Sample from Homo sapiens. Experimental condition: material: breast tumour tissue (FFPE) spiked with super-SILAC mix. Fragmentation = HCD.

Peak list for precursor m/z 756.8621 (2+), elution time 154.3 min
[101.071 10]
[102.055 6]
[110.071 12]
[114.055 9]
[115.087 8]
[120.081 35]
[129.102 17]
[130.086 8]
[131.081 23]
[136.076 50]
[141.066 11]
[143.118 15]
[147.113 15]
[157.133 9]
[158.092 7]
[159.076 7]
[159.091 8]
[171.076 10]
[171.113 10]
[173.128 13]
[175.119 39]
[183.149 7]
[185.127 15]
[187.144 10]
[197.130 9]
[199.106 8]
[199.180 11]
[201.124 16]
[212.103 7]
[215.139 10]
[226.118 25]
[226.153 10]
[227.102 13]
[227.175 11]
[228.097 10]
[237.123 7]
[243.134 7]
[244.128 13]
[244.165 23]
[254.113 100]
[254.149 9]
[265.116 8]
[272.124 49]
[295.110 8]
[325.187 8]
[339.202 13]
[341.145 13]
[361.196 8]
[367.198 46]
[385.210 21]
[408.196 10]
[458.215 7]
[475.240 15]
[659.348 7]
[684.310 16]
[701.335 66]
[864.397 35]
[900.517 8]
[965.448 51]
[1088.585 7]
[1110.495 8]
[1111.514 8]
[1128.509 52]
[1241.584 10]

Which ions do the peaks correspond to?
175.12 = y1 +R, 361.20 = y2 +W, 475.24 = y3 +N, 701.34 = y5 +PE, 864.40 = y6 +Y, 965.45 = y7 +T, 1128.51 = y8 +Y, 1241.58 = y9 +L, 114.06 = b1 +(+42.01)-A, 171.08 = b2 +G, 272.12 = b3 +T, 385.21 = b4 +L, 158.09 = y1-NH3, 458.22 = y3-NH3, 684.31 = y5-NH3, 1110.50 = y8-H2O, 254.11 = b3-H2O, 367.20 = b4-H2O, 244.13 = a3, 131.08 = int(GT-CO), 141.07 = int(GT-H2O), 159.08 = int(GT), 187.14 = int(TL-CO), 197.13 = int(TL-H2O), 199.11 = int(PE-CO), 215.14 = int(TL), 227.10 = int(PE), 237.12 = int(YT-CO), 265.12 = int(YT), 341.15 = int(PEN), 102.06 = imm. E, 136.08 = imm. Y, 159.09 = imm. W

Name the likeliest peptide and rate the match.
(+42.01)-AGTLYTYPENWR 99%

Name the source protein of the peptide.
Elongation factor 1-gamma (EEF1G, P26641), residues 3 to 14.

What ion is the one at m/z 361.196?
m/z: 361.196 | Ion: y2 | Description: the last 2 residues (WR), charge 1+